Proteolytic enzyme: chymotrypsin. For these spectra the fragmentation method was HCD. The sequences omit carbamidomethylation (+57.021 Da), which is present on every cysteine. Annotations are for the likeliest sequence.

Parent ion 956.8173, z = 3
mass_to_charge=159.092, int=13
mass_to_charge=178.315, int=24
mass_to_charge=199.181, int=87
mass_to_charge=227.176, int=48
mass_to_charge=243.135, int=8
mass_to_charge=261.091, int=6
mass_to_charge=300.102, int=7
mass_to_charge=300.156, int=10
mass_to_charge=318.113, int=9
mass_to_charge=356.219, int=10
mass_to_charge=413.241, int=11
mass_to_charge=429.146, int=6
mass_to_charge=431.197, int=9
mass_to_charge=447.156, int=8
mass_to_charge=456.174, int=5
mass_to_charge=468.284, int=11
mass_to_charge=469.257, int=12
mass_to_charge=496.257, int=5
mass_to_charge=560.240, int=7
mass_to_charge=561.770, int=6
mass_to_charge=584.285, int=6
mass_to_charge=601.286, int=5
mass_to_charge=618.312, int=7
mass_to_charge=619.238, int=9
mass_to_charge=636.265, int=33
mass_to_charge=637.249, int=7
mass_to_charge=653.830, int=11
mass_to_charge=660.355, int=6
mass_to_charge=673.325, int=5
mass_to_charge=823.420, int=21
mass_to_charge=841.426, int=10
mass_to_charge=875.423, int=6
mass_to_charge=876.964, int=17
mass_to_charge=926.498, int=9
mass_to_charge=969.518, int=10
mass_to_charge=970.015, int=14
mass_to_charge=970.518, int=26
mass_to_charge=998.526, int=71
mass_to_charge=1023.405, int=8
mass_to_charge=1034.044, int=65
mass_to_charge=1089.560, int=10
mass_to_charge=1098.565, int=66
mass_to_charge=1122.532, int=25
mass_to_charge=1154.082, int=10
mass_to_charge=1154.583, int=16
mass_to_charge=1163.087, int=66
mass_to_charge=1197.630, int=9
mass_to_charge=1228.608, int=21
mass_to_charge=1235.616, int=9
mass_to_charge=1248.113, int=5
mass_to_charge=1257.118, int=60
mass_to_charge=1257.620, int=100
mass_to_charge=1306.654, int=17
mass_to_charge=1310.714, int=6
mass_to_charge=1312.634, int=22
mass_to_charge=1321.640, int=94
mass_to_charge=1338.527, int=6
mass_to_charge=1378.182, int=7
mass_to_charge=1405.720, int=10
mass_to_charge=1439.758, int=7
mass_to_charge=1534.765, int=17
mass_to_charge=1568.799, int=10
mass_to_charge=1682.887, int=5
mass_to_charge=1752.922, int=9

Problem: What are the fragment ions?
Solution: 469.257 (y3 +RFF) | 584.285 (y4 +D) | 841.426 (y6 +EK) | 969.518 (y7 +K) | 1098.565 (y8 +E) | 1197.630 (y9 +V) | 1310.714 (y10 +L) | 1439.758 (y11 +E) | 1568.799 (y12 +E) | 1752.922 (y14 +AL) | 876.964 (y14²⁺) | 926.498 (y15²⁺ +V) | 970.015 (y16²⁺ +S) | 998.526 (y17²⁺ +G) | 1034.044 (y18²⁺ +A) | 1163.087 (y20²⁺ +EE) | 1228.608 (y21²⁺ +M) | 1257.118 (y22²⁺ +G) | 1321.640 (y23²⁺ +E) | 1378.182 (y24²⁺ +I) | 227.176 (b2 +II) | 356.219 (b3 +E) | 413.241 (b4 +G) | 673.325 (b6 +ME) | 823.420 (y6-H2O) | 1089.560 (y19-H2O²⁺) | 1154.082 (y20-H2O²⁺) | 1154.583 (y20-NH3²⁺) | 1248.113 (y22-H2O²⁺) | 1312.634 (y23-H2O²⁺) | 199.181 (a2) | 243.135 (int(IE)) | 261.091 (int(ME)) | 300.102 (int(EGM-H2O)) | 300.156 (int(IEG)) | 318.113 (int(EGM)) | 431.197 (int(IEGM)) | 447.156 (int(EGME)) | 970.518 (y16²⁺ M+1) | 1257.620 (y22²⁺ M+1)

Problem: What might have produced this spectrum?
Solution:
1) IIEGMEEAGSVALEELVEKEKDRFF - almost certain

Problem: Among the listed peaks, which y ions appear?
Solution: y3, y4, y6, y7, y8, y9, y10, y11, y12, y14, y15, y16, y17, y18, y20, y21, y22, y23 and y24.

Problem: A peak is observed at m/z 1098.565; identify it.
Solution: The peak at m/z 1098.565 is the ion y8, which here means the last 8 residues (EKEKDRFF), charge 1+.